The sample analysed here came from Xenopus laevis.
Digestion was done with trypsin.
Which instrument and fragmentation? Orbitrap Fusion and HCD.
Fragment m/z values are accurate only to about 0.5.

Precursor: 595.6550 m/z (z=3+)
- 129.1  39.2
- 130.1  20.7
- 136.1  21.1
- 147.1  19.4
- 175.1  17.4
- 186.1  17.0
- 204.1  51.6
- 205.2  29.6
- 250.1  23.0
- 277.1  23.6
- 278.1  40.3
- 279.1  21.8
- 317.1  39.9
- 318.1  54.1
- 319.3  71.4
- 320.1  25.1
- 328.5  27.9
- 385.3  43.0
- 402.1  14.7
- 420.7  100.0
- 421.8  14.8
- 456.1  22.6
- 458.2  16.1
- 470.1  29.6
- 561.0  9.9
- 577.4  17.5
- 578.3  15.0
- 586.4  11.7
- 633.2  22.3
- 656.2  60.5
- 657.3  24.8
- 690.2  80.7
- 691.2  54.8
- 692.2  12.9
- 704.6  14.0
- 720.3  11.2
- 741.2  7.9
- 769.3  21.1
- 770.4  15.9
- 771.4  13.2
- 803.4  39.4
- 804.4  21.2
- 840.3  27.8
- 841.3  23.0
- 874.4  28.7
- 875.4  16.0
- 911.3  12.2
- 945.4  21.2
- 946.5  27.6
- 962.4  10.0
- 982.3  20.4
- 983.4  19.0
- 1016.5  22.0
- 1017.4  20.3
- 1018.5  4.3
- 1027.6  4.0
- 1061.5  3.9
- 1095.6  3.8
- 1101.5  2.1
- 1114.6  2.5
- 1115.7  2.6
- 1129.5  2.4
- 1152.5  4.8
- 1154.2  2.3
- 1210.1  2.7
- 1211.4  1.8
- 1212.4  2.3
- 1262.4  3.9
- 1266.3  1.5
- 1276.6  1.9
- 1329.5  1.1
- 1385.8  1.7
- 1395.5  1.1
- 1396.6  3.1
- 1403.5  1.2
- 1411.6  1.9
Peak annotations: 175.1 -> y1 | 470.1 -> y4 | 633.2 -> y5 | 317.1 -> y5^2+ | 690.2 -> y6 | 803.4 -> y7 | 402.1 -> y7^2+ | 874.4 -> y8 | 945.4 -> y9 | 1016.5 -> y10 | 1129.5 -> y11 | 458.2 -> y14^3+ | 656.2 -> b7 | 328.5 -> b7^2+ | 769.3 -> b8 | 385.3 -> b8^2+ | 840.3 -> b9 | 420.7 -> b9^2+ | 911.3 -> b10 | 982.3 -> b11 | 1095.6 -> b12 | 1152.5 -> b13 | 129.1 -> a1 | 186.1 -> a2 | 741.2 -> a8 | 456.1 -> b10^2+ or a5 | 136.1 -> immonium Y | 657.3 -> b7 iso1 | 804.4 -> y7 iso1 | 875.4 -> y8 iso1
Peptide call: RGAQATAIAAALGYSHAR
ID confidence: 99%
Mods: none; Calculated monoisotopic mass: 1783.9442 Da; Error: -0.6 ppm; Share of listed intensity explained: 54%; Cleavages seen: 10 of 17; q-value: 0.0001; Order taken from the database: R1-Q4, A5-A7, S15-A17